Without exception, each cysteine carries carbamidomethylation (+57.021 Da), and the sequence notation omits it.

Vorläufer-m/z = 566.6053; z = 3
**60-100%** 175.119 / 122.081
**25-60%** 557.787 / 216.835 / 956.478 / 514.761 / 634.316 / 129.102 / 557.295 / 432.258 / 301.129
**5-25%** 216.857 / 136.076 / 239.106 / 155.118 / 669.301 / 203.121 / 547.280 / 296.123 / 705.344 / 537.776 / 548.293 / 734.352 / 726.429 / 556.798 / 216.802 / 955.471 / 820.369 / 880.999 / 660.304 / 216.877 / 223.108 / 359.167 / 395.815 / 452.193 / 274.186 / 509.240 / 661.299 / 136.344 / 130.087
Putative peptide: VMKHNGPNDASDGTVR
How sure: 99%
Not ruled out: n/a
Modified residues: none
Calculated mass: 1696.7951 Da
Error: -0.6 ppm
Cleavages seen: 8 of 15
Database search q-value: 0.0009
Organism: Homo sapiens
Precursor neutral mass: 1696.794 Da
Specificity: one end was not made by the enzyme
Order not fixed by the main ion series: V1-M2, K3-N8, G13-T14
Identified fragments: 175.12 y1+ | 203.12 a2+ | 274.19 y2+ | 432.26 y4+ | 547.28 y5+ | 634.32 y6+ | 661.30 y13-H2O++ | 705.34 y7+ | 734.35 y14++ | 820.37 y8+

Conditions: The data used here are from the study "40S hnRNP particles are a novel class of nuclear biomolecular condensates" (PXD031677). Taxonomy: Homo sapiens. Protease: trypsin.